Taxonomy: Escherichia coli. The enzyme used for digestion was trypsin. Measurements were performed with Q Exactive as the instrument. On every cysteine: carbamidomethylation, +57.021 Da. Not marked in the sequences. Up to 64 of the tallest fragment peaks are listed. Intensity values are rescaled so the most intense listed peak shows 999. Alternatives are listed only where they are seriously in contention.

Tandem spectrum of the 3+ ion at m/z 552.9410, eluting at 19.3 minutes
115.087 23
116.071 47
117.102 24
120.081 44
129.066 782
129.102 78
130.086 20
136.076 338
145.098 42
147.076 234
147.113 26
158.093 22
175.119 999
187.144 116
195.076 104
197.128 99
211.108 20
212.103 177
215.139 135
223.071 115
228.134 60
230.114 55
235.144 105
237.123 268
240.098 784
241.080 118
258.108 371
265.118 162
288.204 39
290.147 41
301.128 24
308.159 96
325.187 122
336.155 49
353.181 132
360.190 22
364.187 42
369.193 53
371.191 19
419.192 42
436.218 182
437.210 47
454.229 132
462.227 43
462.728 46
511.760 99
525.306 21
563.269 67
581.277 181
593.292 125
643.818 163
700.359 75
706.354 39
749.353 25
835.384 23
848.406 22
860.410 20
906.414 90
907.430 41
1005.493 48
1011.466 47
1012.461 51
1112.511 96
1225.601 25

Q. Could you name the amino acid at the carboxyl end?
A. The residue is arginine (R).

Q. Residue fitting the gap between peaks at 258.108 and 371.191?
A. With a residue mass of 113.084, leucine or isoleucine (L/I) matches the gap of 113.083.

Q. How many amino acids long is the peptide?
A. Its length is 14 residues.

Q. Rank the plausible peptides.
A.
1) EQITYVADRPGHDR | 99%

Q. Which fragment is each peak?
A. {"imm(Y)": 136.08, "y1-NH3+": 158.09, "y1+": 175.12, "internal IT-CO": 187.14, "internal IT-H2O": 197.13, "internal IT": 215.14, "a2+": 230.11, "internal TY-CO": 237.12, "b2-H2O+": 240.10, "b2-NH3+": 241.08, "b2+": 258.11, "internal TY": 265.12, "y2+": 290.15, "b3-H2O+": 353.18, "y6-H2O++": 360.19, "internal TYV": 364.19, "y6++": 369.19, "b3+": 371.19, "b4-H2O+": 454.23, "y8++": 462.23, "y8++ 13C": 462.73, "y9++": 511.76, "y5-H2O+": 563.27, "y5+": 581.28, "y10++": 593.29, "y11++": 643.82, "y12++": 700.36, "y7-NH3+": 835.38, "y8-NH3+": 906.41, "y9-NH3+": 1005.49}